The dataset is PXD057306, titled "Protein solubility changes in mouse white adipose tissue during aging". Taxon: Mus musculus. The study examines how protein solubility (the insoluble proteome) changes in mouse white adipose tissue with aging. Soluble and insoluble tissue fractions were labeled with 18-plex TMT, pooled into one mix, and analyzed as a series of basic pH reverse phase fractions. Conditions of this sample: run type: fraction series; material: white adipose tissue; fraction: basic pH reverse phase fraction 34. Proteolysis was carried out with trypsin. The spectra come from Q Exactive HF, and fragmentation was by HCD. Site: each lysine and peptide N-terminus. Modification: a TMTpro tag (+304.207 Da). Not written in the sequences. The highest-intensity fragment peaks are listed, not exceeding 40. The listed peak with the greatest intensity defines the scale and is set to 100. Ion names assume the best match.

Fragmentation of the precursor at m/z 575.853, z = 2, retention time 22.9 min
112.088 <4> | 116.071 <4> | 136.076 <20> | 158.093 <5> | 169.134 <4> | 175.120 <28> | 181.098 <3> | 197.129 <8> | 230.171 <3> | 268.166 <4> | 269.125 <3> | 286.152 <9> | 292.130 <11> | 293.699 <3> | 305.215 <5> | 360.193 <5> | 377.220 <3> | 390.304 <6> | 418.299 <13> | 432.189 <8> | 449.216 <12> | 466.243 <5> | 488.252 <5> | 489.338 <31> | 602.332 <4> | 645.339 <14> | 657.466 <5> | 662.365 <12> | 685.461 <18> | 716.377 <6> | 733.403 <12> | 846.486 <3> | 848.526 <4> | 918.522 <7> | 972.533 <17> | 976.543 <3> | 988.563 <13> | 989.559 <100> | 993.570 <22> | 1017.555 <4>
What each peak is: {"y1 +R": 175.120, "y3 +YQ": 466.243, "y5 +PV": 662.365, "y6 +A": 733.403, "b1 +L": 418.299, "b2 +A": 489.338, "b4 +PV": 685.461, "b5 +Y": 848.526, "y1-17": 158.093, "y2-17": 286.152, "y3-17": 449.216, "y5-17": 645.339, "y6-17": 716.377, "a1": 390.304, "a4": 657.466, "internal-PV-28": 169.134, "internal-PV": 197.129, "internal-APV": 268.166, "internal-YQ": 292.130, "internal-PVY": 360.193, "internal-PVYQ": 488.252, "imm(R-17)": 112.088, "imm(Y)": 136.076, "whole tag": 305.215}
Peptide: LAPVYQR
Assignment confidence: 0.99
PTMs: only the fixed ones | Monoisotopic mass: 1149.6831 Da | Explained intensity: 55% | Bond coverage: 5 of 6 | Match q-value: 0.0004